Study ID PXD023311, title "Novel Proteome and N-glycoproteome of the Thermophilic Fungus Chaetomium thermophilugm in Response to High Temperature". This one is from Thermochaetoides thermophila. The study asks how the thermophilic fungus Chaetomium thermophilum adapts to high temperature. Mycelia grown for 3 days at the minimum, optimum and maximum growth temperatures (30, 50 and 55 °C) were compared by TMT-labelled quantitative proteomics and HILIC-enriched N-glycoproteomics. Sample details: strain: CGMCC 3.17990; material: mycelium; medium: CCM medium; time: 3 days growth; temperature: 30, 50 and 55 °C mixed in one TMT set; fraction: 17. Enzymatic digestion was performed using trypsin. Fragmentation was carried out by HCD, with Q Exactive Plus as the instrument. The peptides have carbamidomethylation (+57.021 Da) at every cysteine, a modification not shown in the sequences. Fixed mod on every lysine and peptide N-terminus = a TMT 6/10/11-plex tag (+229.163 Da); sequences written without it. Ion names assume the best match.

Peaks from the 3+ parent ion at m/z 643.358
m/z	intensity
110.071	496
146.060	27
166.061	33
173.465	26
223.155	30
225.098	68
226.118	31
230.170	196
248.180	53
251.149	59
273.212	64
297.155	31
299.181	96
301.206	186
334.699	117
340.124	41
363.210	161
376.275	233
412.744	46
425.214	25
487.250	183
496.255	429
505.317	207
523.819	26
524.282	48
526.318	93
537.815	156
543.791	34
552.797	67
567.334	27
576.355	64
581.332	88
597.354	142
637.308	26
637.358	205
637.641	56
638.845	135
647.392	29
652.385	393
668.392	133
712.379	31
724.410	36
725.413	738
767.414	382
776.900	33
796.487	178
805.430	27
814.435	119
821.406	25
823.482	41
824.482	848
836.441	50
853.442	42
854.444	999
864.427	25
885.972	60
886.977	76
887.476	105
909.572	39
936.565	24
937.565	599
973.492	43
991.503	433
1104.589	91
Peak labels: y1 at 376.275, y2 at 505.317, y3 at 652.385, y4 at 767.414, y5 at 854.444, y6 at 991.503, y6(2+) at 496.255, y7 at 1104.589, y7(2+) at 552.797, y13(2+) at 814.435, b1 at 301.206, b3 at 526.318, b4 at 597.354, b5 at 668.392, b6 at 725.413, b7 at 824.482, b8 at 937.565, b9(2+) at 537.815, b10(2+) at 581.332, b11(2+) at 638.845, b12(2+) at 712.379, b13(2+) at 776.900, y5-H2O at 836.441, y6-H2O at 973.492, y6-H2O(2+) at 487.250, y7-H2O(2+) at 543.791, y13-H2O(2+) at 805.430, a1 at 273.212, a7 at 796.487, a8 at 909.572, precursor-H2O(3+) at 637.358, internal IH-CO at 223.155, internal HS at 225.098, internal PQ at 226.118, internal IH at 251.149, internal PQA at 297.155, internal HSD at 340.124, internal PQAAG at 425.214, internal PQAAGV at 524.282, immonium H at 110.071, tag ion at 230.170
Possible peptides:
1. APQAAGVIHSDFEK, secure
Modifications: only the fixed ones; Formula: C81[13C]8H140N20[15N]2O25; Calculated mass: 1927.0569 Da; Backbone bonds with an ion: 12 of 13; Protein: Obg-like ATPase 1 (CTHT_0053310, G0SDX2); Protein positions: 466-479; Species: Chaetomium thermophilum; Measured neutral mass: 1927.052 Da; Residues the ladder does not order: P2-Q3